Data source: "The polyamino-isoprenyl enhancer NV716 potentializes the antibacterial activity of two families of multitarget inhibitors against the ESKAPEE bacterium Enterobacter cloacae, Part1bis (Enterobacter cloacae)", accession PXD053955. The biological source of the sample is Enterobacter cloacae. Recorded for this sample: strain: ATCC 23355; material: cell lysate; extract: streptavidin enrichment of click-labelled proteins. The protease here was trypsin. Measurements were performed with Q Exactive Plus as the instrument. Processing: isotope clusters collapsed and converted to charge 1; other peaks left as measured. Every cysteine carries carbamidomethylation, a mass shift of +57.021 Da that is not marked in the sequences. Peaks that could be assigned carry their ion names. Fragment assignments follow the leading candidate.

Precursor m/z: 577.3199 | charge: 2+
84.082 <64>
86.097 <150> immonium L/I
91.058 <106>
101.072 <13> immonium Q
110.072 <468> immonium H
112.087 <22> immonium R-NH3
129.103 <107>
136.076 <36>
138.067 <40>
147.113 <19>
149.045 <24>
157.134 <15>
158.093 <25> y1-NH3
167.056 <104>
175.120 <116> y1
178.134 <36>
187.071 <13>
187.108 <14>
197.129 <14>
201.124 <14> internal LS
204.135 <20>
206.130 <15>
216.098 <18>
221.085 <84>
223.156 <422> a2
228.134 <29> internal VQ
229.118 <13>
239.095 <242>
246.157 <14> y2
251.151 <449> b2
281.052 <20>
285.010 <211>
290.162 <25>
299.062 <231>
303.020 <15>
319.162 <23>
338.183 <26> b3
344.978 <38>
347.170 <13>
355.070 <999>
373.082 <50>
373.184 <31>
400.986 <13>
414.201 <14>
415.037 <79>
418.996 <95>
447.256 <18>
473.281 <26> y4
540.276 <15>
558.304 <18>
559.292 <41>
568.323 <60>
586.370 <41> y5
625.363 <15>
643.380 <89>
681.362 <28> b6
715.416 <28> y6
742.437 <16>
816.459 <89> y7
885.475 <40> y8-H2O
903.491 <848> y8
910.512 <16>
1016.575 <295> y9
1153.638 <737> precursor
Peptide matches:
1. HLSTEIVQAR (high)
PTMs: none; Chemical formula: C49H84N16O16; Precursor mass error: +0.1 ppm; Bond coverage: 8 of 9; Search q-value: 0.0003; Protein match: Polyamine aminopropyltransferase (speE, A0A7H8U8V0); Protein's organism: Enterobacter cloacae; Stretches of unproven order: V7-Q8